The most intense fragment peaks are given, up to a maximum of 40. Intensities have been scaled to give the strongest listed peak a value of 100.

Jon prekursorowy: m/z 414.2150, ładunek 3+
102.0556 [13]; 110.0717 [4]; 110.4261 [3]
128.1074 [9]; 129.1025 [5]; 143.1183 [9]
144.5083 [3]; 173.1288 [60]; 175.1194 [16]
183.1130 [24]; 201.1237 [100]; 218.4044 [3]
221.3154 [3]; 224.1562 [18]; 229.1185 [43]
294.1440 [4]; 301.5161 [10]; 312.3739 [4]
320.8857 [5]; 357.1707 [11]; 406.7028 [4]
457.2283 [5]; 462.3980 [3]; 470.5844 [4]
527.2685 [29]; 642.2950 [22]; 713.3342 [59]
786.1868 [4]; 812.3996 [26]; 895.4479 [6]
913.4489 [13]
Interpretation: VEVTVADSQHR - confident
Formula: C51H85N17O19 | Calculated mass: 1239.6208 Da | Precursor error: +1.9 ppm | Share of listed intensity explained: 66% | Backbone bonds with an ion: 7 of 10 | Stretches of unproven order: V1-E2, S8-H10
Identified fragments:
102.06 → E immonium
110.07 → H immonium
175.12 → y1
201.12 → a2
229.12 → b2
357.17 → y6++
406.70 → y7++
457.23 → y8++
527.27 → y4
642.30 → y5
713.33 → y6
812.40 → y7
913.45 → y8

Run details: Sampled organism(s): Streptomyces peucetius subsp. caesius. The peptides result from digestion with trypsin. Spectra were acquired by HCD fragmentation; the instrument was Q Exactive HF.